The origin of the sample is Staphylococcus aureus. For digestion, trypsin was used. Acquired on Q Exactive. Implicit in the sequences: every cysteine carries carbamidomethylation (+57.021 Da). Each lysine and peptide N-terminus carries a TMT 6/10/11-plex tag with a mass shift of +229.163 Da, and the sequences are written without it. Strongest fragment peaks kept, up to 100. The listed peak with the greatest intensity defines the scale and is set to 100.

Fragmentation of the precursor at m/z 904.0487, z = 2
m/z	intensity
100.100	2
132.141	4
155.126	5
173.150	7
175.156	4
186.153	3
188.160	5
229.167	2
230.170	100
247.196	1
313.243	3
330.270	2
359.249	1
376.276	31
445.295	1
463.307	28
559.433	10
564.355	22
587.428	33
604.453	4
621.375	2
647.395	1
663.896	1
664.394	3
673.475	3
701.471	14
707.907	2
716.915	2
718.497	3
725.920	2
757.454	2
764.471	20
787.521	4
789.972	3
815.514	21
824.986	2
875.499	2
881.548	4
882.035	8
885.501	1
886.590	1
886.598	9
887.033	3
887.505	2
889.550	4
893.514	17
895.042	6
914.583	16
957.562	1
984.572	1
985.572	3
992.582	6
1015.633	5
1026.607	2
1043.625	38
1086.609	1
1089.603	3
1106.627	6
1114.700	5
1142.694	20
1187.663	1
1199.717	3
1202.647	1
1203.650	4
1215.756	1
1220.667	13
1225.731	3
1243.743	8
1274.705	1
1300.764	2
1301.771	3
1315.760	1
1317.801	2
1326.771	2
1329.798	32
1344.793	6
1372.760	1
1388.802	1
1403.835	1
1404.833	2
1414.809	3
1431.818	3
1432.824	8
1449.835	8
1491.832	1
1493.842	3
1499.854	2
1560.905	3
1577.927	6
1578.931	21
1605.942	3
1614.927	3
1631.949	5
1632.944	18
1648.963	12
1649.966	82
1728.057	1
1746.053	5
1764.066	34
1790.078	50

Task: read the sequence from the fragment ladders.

The precursor is at m/z 904.0487, its charge is 2+, and its neutral mass is 1806.083 Da.

y fragments, read from the C-terminus, starting with one water and one proton (19.018):
y1 376.276: +357.258 = K(+229.16)
y2 463.307: +87.031 = S
y3 564.355: +101.048 = T
y5 764.471: +200.116 = perhaps L/I + S, or T + V (order unknown)
y6 893.514: +129.043 = E
y7 992.582: +99.068 = V
y8 1106.627: +114.045 = N
y9 1220.667: +114.040 = N
Remaining mass between the last y ion and MH+: 586.42 = K(+229.16) with the terminal +229.16

The b series is read from the N-terminus and starts from a proton (1.007):
b1 587.428: +586.421 = K(+229.16) with the terminal +229.16
b2 701.471: +114.043 = N
b3 815.514: +114.043 = N
b4 914.583: +99.069 = V
b5 1043.625: +129.042 = E
b6 1142.694: +99.069 = V
b7 1243.743: +101.049 = T
b8 1344.793: +101.050 = T
b9 1431.818: +87.025 = S
Step from the last b ion to MH+ less water: 357.26 = K(+229.16)

Matched peptide: KNNVEVTTSK. Calculated mass: 1806.082 Da.

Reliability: 99%
Fragment assignments: cleaved tag 230.170 | y1-NH3 359.249 | y1 376.276 | y2-H2O 445.295 | y2 463.307 | a1 559.433 | y3 564.355 | b1 587.428 | y4-H2O 647.395 | b8-H2O++ 663.896 | a2 673.475 | b2 701.471 | b9-NH3++ 707.907 | y5 764.471 | a3 787.521 | b3 815.514 | y6-H2O 875.499 | a4 886.590 | y6 893.514 | prec-H2O++ 895.042 | b4 914.583 | y7 992.582 | a5 1015.633 | b5-NH3 1026.607 | b5 1043.625 | y8-NH3 1089.603 | y8 1106.627 | a6 1114.700 | b6 1142.694 | y9-H2O 1202.647 | y9-NH3 1203.650 | y9 1220.667 | b7-H2O 1225.731 | b7 1243.743 | b8-H2O 1326.771 | b8 1344.793 | b9 1431.818